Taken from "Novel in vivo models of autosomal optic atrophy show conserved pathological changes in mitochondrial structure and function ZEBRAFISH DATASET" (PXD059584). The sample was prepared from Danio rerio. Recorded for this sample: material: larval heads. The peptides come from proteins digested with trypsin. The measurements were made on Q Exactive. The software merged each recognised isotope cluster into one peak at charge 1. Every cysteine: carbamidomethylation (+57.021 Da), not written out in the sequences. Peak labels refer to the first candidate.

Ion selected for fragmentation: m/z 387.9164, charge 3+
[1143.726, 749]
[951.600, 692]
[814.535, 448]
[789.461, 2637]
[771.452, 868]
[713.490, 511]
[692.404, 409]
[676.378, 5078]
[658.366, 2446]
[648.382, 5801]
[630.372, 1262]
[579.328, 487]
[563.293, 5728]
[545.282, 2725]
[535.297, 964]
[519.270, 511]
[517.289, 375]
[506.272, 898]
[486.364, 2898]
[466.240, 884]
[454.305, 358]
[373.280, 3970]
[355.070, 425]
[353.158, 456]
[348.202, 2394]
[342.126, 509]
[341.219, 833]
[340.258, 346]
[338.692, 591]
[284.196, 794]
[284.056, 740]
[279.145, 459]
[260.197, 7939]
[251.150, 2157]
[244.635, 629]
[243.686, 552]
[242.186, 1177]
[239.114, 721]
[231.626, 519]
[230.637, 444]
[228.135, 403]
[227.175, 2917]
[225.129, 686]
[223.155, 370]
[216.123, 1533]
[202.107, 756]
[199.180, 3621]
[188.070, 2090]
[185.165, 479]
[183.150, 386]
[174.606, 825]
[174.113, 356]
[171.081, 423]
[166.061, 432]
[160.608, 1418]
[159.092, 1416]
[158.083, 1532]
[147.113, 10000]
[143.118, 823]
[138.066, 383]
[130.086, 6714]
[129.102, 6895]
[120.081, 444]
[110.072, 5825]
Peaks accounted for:
ion	m/z
y1 +K	147.113
y2 +L	260.197
y3 +I	373.280
y4 +I	486.364
y4^2	243.686
y7 +GGI	713.490
y8 +T	814.535
y9 +H	951.600
b3 +PLH	348.202
b3^2	174.606
b4^2 +T	225.129
b5 +G	506.272
b6 +G	563.293
b7 +I	676.378
b7^2	338.692
b8 +I	789.461
y1-H2O	129.102
y1-NH3	130.086
y2-H2O	242.186
b4-H2O^2	216.123
b5-H2O^2	244.635
b6-H2O	545.282
b7-H2O	658.366
b8-H2O	771.452
a2	183.150
a6	535.297
a7	648.382
int(II-CO)	199.180
int(LH-CO)	223.155
int(II)	227.175
int(GGI)	228.135
int(HT)	239.114
int(LH)	251.150
int(GII)	284.196
int(III)	340.258
int(GGII)	341.219
int(HTGG)	353.158
Imm-H	110.072
Top hit: PLHTGGIIILK (firm)
Modifications: none
Calculated mass: 1160.7281 Da
Error: -0.7 ppm
Matched intensity: 83%
Backbone bonds with an ion: 9 of 10
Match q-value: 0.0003
Protein: 26S proteasome non-ATPase regulatory subunit 1 (psmd1, F1QK93)
Residues: 916-926
Measured neutral mass: 1160.727 Da
Stretches of unproven order: P1-L2